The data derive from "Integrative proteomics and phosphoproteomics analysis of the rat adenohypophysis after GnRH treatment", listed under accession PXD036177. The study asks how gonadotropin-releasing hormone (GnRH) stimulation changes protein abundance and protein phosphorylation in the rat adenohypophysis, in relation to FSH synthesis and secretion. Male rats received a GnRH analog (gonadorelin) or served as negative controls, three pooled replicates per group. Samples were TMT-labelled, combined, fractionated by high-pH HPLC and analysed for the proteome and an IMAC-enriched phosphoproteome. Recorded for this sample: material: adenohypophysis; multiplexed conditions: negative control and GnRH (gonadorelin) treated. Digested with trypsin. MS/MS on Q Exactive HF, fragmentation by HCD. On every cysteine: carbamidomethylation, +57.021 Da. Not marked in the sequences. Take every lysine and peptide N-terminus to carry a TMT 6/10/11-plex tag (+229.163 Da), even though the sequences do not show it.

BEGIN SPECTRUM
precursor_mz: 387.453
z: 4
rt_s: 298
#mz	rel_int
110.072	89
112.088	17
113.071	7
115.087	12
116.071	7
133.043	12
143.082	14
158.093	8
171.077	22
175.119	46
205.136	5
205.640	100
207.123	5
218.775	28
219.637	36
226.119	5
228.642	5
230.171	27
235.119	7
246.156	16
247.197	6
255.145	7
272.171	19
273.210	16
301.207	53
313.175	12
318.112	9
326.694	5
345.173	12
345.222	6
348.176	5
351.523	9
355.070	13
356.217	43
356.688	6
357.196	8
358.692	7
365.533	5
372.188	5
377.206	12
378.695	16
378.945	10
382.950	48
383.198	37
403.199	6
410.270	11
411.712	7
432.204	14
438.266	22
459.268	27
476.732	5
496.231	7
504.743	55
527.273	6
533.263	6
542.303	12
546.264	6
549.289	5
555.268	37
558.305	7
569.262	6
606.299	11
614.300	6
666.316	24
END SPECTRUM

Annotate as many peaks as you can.
y1 +R = 175.119, y2 +P = 272.171, y3 +C = 432.204, y4 +H = 569.262, y5 +P = 666.316, y6^2+ +R = 411.712, y8^2+ +GE = 504.743, y9^2+ +T = 555.268, b1 +A = 301.207, b2 +H = 438.266, b2^2+ = 219.637, b8^2+ = 558.305, y1-NH3 = 158.093, y2-NH3 = 255.145, y6-NH3^2+ = 403.199, y8-NH3^2+ = 496.231, y9-H2O^2+ = 546.264, b8-H2O^2+ = 549.289, a1 = 273.210, a2 = 410.270, prec-H2O^4+ = 382.950, prec-NH3^4+ = 383.198, PH-CO internal = 207.123, PH internal = 235.119, imm(H) = 110.072, imm(R-NH3) = 112.088, imm(C(cam)) = 133.043, whole tag = 230.171

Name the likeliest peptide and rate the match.
AHTGERPHCPR
ID confidence: 99%

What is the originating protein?
Zinc finger protein 516 (Zfp516, A0ABK0LHI7), residues 1107 to 1117.

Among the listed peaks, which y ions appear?
y1, y2, y3, y4, y5, y6, y8 and y9.

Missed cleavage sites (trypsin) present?
It has none.

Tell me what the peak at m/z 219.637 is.
The peak at m/z 219.637 is b2^2+: the first 2 residues (AH), charge 2+.